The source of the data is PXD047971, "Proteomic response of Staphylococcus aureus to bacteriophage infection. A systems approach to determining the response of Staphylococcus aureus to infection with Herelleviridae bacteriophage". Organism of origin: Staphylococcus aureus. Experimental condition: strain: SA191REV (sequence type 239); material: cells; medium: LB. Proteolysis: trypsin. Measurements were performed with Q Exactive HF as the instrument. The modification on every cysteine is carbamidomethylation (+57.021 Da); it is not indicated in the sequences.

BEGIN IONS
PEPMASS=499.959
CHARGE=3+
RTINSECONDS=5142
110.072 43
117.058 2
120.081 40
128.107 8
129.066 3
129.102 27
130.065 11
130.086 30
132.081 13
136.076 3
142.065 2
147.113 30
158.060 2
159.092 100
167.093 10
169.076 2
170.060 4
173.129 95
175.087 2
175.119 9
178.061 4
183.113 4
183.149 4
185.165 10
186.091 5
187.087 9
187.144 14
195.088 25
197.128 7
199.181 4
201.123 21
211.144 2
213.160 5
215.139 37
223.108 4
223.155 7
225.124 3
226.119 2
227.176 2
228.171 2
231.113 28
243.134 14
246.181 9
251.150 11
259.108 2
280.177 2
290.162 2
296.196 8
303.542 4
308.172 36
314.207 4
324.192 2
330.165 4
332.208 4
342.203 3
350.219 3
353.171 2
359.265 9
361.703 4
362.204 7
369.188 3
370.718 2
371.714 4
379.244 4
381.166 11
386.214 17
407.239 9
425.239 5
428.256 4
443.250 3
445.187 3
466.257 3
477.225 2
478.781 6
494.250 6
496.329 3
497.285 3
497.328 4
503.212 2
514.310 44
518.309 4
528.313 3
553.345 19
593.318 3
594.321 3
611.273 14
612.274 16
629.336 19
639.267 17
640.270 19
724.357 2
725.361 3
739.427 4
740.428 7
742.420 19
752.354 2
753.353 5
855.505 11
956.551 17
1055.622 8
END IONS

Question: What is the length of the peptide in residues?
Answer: Its length is 13 residues.

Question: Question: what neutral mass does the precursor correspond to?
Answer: Evaluating 3 × (m/z − 1.00728) gives 1496.855 Da.

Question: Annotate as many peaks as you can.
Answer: 175.119 is y1; 386.214 is y3; 514.310 is y4; 629.336 is y5; 742.420 is y6; 371.714 is y6++; 855.505 is y7; 428.256 is y7++; 956.551 is y8; 478.781 is y8++; 1055.622 is y9; 528.313 is y9++; 201.123 is b2; 330.165 is b3; 443.250 is b4; 369.188 is y3-NH3; 497.285 is y4-NH3; 183.113 is b2-H2O; 425.239 is b4-H2O; 173.129 is a2; 296.196 is int(IVT-H2O); 314.207 is int(IVT); 324.192 is int(EIV-H2O); 342.203 is int(EIV)

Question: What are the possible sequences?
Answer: SLEIVTLLDKPNR
How sure: almost certain
Could also be: none found

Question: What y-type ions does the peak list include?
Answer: y1, y3, y4, y5, y6, y7, y8 and y9.

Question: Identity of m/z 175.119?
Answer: m/z 175.119 is identified as y1, representing the last residue (R), charge 1+.

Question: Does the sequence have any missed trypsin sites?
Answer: There are none.